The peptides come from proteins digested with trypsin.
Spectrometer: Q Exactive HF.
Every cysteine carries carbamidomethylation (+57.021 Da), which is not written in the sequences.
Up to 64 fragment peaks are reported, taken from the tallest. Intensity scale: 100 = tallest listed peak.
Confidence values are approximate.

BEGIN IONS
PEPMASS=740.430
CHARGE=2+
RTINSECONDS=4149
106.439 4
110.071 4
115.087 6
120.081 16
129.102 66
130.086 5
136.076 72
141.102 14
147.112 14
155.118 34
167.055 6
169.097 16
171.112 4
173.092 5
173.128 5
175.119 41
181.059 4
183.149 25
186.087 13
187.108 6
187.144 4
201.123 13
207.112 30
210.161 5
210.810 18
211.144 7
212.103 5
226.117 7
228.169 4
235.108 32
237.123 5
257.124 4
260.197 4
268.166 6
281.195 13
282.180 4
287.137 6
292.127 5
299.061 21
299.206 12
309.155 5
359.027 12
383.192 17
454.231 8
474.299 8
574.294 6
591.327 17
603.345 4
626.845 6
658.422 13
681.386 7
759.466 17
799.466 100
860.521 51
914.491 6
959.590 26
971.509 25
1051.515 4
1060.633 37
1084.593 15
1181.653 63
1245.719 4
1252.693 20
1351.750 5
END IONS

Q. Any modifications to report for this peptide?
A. None.

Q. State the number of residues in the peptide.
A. Number of residues: 14.

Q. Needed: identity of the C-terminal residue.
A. Arginine, written R.

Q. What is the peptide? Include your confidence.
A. KVAPLGDPVEVTVR - 99%

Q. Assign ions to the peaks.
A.
| m/z | ion |
|---|---|
| 799.47 | y7 |
| 1181.65 | y11 |
| 175.12 | y1 |
| 971.51 | y9 |
| 1252.69 | y12 |
| 383.19 | PLGD internal |
| 591.33 | y11++ |
| 1084.59 | y10 |
| 281.20 | b3-H2O |
| 299.21 | b3 |
| 474.30 | y4 |
| 681.39 | b7 |
| 211.14 | b2-NH3 |
| 626.85 | y12++ |
| 268.17 | VAP internal |
| 914.49 | y8 |
| 1351.75 | y13 |
| 210.16 | b2-H2O |
| 282.18 | b3-NH3 |
| 228.17 | b2 |
| 603.35 | y5 |